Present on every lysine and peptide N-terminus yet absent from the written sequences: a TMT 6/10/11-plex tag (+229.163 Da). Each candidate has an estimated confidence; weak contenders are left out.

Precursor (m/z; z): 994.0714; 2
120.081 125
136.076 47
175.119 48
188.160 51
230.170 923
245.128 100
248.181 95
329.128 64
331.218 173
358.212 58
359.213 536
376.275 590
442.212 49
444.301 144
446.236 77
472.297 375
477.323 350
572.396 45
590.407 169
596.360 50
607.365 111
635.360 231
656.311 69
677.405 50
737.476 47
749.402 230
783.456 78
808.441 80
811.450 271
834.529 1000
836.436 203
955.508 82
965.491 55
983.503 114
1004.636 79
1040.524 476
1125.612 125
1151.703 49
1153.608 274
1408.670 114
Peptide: ELYNSFGIPFLTK - high, 99%
Modified residues: only the fixed ones
Matched intensity: 87%
Backbone bonds with an ion: 12 of 12
Protein: Ubiquitin carboxyl-terminal hydrolase 7 (Usp7, Q9VYQ8)
Residues: 1029-1041
Observed mass: 1986.128 Da
Order taken from the database: none
Identified fragments: y5 834.53; whole tag 230.17; y1 376.28; b1 359.21; b7 1040.52; b2 472.30; y2 477.32; b8 1153.61; b3 635.36; b4 749.40; b5 836.44; a1 331.22; y3 590.41; a2 444.30; imm. F 120.08; a8 1125.61; b6 983.50; a3 607.37; int PF 245.13; a6 955.51; a5 808.44; y7 1004.64; int IPF 358.21; b6-H2O 965.49; y8 1151.70; y4 737.48; imm. Y 136.08; y3-H2O 572.40

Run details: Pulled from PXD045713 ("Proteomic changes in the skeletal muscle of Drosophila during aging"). The biological material was derived from Drosophila melanogaster. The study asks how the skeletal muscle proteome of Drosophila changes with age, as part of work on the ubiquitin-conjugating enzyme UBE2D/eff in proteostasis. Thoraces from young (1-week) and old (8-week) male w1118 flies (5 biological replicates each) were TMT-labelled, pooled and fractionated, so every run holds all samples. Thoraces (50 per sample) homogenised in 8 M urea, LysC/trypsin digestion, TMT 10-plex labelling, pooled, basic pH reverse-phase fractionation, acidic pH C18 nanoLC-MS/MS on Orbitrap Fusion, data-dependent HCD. The digestion used trypsin. Recorded with HCD fragmentation (instrument: Orbitrap Fusion).